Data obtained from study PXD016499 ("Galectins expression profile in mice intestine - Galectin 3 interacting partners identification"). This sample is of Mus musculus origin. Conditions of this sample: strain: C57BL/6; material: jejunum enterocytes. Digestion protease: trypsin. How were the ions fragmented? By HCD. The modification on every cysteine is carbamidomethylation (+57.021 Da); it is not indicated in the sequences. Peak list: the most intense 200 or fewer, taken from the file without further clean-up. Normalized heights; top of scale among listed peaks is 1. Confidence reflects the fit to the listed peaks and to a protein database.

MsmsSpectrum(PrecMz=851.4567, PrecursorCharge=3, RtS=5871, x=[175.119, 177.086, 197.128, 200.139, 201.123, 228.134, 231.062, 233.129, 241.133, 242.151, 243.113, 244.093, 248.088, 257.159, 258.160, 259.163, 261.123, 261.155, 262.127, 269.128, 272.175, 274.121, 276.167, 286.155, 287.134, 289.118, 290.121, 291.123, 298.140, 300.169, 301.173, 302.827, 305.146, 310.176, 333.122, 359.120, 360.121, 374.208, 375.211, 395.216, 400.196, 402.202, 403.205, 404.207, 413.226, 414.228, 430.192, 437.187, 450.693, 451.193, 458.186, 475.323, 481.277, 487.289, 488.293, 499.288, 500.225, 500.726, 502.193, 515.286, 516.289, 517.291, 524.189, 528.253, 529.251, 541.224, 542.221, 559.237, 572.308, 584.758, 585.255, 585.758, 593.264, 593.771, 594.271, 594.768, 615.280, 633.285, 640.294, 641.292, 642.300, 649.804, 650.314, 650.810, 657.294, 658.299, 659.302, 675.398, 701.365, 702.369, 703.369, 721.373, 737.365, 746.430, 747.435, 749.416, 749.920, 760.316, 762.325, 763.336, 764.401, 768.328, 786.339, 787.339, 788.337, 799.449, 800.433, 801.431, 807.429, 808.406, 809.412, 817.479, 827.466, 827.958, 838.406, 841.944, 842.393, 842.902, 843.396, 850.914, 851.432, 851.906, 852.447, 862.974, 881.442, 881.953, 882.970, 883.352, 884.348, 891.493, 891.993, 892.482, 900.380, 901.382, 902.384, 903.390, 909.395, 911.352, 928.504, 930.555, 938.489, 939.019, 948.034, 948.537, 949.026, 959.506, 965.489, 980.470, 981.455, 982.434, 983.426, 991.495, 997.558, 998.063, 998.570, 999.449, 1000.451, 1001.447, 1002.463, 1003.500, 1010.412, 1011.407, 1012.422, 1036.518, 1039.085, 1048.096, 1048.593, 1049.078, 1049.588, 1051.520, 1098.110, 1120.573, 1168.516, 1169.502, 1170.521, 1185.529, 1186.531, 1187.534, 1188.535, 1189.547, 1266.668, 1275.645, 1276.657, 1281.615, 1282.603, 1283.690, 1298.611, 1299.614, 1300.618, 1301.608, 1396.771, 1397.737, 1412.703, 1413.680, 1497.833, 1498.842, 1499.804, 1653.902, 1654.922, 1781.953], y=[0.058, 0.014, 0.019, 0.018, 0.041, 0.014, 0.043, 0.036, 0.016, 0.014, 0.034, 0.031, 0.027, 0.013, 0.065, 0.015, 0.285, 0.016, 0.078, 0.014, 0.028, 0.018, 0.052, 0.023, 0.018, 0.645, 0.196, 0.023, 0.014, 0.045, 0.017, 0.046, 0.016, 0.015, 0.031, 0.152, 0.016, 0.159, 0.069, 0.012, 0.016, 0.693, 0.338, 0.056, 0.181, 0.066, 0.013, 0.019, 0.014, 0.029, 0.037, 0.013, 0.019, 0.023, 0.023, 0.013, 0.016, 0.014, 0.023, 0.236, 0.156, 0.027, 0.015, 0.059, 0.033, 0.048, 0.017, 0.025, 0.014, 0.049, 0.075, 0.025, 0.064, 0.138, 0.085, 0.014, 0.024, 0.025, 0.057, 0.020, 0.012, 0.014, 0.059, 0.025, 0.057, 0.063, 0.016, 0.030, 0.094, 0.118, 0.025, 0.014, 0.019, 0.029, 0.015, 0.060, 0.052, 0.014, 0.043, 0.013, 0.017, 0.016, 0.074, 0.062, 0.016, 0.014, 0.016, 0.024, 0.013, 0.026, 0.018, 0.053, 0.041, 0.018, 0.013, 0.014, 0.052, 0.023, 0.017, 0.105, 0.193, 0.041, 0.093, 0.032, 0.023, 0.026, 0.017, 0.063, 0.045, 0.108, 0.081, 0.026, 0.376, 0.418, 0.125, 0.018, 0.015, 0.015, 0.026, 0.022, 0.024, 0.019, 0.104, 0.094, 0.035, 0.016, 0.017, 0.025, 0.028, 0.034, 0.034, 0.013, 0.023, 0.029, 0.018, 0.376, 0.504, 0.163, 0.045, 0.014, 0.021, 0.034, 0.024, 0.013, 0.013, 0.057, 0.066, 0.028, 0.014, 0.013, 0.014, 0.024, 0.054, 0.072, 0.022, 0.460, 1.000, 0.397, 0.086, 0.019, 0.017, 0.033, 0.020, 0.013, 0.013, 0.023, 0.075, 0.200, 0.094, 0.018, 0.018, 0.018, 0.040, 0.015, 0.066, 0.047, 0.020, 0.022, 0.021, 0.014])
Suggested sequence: DDQVTVIGAGVTLH[Oxidation]EALAAAESLKK
Chance of being right: 0.40
Measured neutral mass: 2551.348 Da
Peak labels: b2 = 231.06, b3 = 359.12, b3 13C = 360.12, a4 = 430.19, b4 = 458.19, y4 = 475.32, b5-H2O = 541.22, b5 = 559.24, b6-H2O = 640.29, b6-H2O 13C = 641.29, b6-H2O 13C2 = 642.30, b6 = 658.30, b6 13C = 659.30, y6 = 675.40, y7 = 746.43, y7 13C = 747.44, y14^2 = 749.42, y14^2 13C = 749.92, y8-NH3 = 800.43, y8 = 817.48, y16^2 = 827.47, y17^2 = 862.97, b9-H2O = 881.44, y18-NH3^2 = 882.97, y18^2 = 891.49, y18^2 13C = 891.99, y9 = 930.56, y19-H2O^2 = 939.02, y19^2 = 948.03, y19^2 13C = 948.54, y20^2 = 997.56, y20^2 13C = 998.06, y20^2 13C2 = 998.57, y21-H2O^2 = 1039.09, y21^2 = 1048.10, y21^2 13C = 1048.59, y12-NH3 = 1266.67, y12 = 1283.69, y13 = 1396.77, y14 = 1497.83, y14 13C = 1498.84, y16 = 1653.90, y18 = 1781.95